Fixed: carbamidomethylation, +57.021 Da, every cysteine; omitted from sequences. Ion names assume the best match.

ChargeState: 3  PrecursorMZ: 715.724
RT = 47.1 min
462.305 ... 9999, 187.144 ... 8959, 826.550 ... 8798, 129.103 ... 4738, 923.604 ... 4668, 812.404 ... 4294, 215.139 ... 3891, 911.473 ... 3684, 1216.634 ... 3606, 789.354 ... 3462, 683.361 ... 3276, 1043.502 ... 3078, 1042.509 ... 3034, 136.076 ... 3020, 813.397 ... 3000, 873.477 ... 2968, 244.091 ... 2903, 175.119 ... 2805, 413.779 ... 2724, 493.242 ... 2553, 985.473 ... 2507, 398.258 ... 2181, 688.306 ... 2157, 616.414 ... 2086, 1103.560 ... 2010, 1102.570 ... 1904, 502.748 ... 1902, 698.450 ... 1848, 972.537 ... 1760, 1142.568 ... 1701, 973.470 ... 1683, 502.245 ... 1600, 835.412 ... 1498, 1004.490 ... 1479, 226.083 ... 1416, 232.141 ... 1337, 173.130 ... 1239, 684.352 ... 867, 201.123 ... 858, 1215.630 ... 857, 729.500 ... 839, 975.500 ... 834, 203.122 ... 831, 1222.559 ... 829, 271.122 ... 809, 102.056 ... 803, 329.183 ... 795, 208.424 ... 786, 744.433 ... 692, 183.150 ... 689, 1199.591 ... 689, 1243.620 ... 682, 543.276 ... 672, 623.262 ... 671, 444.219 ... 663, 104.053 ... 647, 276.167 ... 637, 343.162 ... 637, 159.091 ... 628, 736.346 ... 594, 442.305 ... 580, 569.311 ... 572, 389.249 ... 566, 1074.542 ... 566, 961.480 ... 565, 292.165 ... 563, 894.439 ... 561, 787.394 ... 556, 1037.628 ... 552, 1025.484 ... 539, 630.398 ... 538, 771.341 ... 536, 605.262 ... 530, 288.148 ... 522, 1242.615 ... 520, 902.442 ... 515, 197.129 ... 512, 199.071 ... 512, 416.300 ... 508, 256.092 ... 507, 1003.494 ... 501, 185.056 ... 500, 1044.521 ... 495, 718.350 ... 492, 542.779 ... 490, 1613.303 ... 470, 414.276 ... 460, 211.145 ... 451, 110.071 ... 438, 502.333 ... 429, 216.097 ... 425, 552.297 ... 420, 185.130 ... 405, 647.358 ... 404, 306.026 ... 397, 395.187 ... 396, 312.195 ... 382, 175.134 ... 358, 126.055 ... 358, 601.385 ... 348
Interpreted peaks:
  102.056 imm(E)
  129.103 y1-H2O
  136.076 imm(Y)
  413.779 y7++
  416.300 y3
  442.305 KTLV internal
  462.305 y8++
  605.262 b5-H2O
  616.414 y5
  623.262 b5
  647.358 y12-NH3++
  718.350 b6-H2O
  729.500 y6
  736.346 b6
  826.550 y7
  835.412 b7
  923.604 y8
  1222.559 b11
Top hit: DDYKTLVGSENPPLTVIRK, confident, 99%
PTMs: none
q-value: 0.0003
Precursor neutral mass: 2144.150 Da
Probable second peptide in the scan: MRPSTDTITVMVENSHGLR/3 at m/z 715.36, with y1 175.119, b2 288.148, y5 569.311, y6 683.361, b6 688.306, b7 789.354, y7 812.404, b8 902.442, y8 911.473, b9 1003.494, y9 1042.509

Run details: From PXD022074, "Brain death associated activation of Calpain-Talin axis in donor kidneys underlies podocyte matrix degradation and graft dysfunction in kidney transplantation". Taxonomy: Homo sapiens. Sample conditions: run type: fraction series; material: kidney cortex biopsy, pooled; fraction: gel slice 05. For digestion, trypsin was used. Instrument used: Q Exactive HF.